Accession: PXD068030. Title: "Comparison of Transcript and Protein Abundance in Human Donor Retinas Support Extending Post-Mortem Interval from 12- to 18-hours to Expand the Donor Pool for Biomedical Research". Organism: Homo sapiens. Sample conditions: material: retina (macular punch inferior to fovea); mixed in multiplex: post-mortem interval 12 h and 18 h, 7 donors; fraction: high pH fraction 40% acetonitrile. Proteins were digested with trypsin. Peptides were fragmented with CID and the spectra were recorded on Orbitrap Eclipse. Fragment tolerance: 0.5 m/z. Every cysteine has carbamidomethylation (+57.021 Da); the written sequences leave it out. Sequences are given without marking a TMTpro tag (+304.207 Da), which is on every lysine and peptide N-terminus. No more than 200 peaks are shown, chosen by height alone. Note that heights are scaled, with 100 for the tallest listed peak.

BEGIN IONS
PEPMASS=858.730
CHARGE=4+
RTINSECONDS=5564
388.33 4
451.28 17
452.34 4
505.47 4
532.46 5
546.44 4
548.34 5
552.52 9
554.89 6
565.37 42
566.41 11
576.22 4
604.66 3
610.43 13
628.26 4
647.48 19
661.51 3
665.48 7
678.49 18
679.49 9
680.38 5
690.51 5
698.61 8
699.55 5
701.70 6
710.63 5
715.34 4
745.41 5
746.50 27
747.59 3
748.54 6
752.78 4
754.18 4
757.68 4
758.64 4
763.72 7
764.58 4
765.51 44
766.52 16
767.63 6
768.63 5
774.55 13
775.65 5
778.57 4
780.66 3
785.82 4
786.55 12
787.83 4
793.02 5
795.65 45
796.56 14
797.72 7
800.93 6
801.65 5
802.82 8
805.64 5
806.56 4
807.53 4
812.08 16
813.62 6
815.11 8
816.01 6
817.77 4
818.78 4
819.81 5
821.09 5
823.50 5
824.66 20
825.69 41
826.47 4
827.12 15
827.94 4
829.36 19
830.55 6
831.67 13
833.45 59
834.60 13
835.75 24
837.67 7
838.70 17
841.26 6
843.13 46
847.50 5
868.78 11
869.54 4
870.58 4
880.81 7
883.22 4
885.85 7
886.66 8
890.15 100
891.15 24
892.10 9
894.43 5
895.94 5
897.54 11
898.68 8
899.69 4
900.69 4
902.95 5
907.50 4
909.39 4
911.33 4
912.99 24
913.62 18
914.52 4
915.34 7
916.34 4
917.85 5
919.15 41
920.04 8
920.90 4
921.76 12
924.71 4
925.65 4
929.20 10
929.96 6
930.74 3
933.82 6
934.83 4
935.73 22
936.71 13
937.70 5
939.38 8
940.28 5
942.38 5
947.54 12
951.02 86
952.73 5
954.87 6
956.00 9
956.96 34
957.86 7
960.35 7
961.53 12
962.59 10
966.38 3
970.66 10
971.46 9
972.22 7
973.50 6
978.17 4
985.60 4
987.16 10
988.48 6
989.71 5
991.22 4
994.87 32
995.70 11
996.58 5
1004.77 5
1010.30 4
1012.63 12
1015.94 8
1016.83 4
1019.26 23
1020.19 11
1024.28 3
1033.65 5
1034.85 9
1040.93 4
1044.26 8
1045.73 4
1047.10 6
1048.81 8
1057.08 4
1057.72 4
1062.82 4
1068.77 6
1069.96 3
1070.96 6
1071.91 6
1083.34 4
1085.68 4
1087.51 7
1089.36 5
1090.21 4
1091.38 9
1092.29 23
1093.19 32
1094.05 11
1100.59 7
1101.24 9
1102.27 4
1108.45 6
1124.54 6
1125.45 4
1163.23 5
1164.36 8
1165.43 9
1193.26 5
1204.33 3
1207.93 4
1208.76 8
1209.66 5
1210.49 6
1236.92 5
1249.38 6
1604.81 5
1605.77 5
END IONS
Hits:
1. AEAAWQFFM[Oxidation]SDKPLHLAVSLNK - confident
Elemental formula: C140[13C]21H250N32[15N]6O41S
Theoretical neutral mass: 3430.8893 Da
Cleavages seen: 12 of 21
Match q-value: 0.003
From protein: S-arrestin (SAG, P10523)
Taxon: Homo sapiens
Peaks accounted for: y1+ 451.28; y2+ 565.37; y3+ 678.49; y4+ 765.51; y6+ 935.73; y7+ 1048.81; y11+++ 610.43; y13++ 1015.94; y16+++ 824.66; b4+ 647.48; b5+ 833.45; b6+ 961.53; b11+ 1604.81; b12++ 1019.26; b15+++ 795.65; b18+++ 890.15; b19+++ 919.15; b20+++ 956.96; b21+++ 994.87; y1+ M+1 452.34; y2+ M+1 566.41; y3+ M+1 679.49; y4+ M+1 766.52; b5+ M+1 834.60; y6+ M+1 936.71; b11+ M+1 1605.77